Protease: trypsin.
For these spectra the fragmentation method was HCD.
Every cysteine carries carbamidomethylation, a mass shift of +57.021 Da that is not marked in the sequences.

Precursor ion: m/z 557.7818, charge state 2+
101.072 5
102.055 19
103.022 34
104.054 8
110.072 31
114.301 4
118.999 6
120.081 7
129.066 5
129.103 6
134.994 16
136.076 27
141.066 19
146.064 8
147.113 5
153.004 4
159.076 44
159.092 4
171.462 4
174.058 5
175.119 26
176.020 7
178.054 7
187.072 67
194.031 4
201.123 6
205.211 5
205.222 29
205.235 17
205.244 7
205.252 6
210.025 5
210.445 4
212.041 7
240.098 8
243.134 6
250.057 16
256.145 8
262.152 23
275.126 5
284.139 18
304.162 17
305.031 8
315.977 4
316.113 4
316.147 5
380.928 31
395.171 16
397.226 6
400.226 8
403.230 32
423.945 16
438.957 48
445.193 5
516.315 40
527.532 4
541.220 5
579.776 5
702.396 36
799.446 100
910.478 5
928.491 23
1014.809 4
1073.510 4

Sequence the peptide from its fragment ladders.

The precursor, m/z 557.7818 with charge state 2+, has neutral mass 1113.549 Da.

Take water plus a proton (19.018) as the start and read the y series from the C-terminus:
y1 175.119: +156.101 = R
y2 304.162: +129.043 = E
y3 403.230: +99.068 = V
y4 516.315: +113.085 = L/I
y5 702.396: +186.081 = W
y6 799.446: +97.050 = P
y7 928.491: +129.045 = E
Subtracting the last y ion from MH+: 186.07 = perhaps W, or A + D, or E + G (order unknown)

The b ions, taken from the N-terminus, build up from a proton (1.007):
b? 187.072: +186.065 = perhaps W, or A + D, or E + G (order unknown)
b? 316.113: +129.041 = E

These steps get as far as <186.065>EPWLVER, leaving the gaps open. Leu and Ile weigh the same, so both are written L.

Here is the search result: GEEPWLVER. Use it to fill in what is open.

GE accounts for the 186.065 gap (calc. 186.064).
Calculated mass 1113.545 Da; observed 1113.549 Da.

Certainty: confident, 99%
Labelled peaks: imm. E (102.055), a2 (159.076), imm. W (159.092), y1 (175.119), b2 (187.072), int. PW-CO (256.145), int. PW (284.139), y2 (304.162), b3 (316.113), int. PWL (397.226), y6^2 (400.226), y3 (403.230), y4 (516.315), y5 (702.396), y6 (799.446), y7-H2O (910.478), y7 (928.491)